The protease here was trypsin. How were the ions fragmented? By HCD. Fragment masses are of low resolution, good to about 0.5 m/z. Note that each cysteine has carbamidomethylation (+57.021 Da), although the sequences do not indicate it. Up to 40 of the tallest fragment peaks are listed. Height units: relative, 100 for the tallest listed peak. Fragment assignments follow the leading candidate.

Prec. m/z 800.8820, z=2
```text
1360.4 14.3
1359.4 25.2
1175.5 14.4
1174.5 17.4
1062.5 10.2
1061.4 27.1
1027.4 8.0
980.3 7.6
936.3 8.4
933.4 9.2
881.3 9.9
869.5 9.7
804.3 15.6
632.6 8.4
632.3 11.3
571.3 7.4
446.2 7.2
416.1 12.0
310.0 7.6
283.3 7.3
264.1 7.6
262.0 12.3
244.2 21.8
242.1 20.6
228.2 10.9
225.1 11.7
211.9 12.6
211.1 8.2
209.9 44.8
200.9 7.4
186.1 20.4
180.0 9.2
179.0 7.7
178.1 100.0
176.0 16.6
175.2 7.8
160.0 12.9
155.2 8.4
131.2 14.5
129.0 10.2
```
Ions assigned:
  175.2 y1
  446.2 y4
  632.3 y6
  804.3 y8
  1061.4 y10
  1174.5 y11
  242.1 b2
  225.1 b2-17
  1062.5 y10 M+1
  1175.5 y11 M+1
Candidates, best first:
1. LQGQLEQGDDAAAER (99%)
Modified residues: none | Molecular formula: C64H105N21O27 | Calculated monoisotopic mass: 1599.7489 Da | Precursor mass error: +0.4 ppm | Bond coverage: 7 of 14 | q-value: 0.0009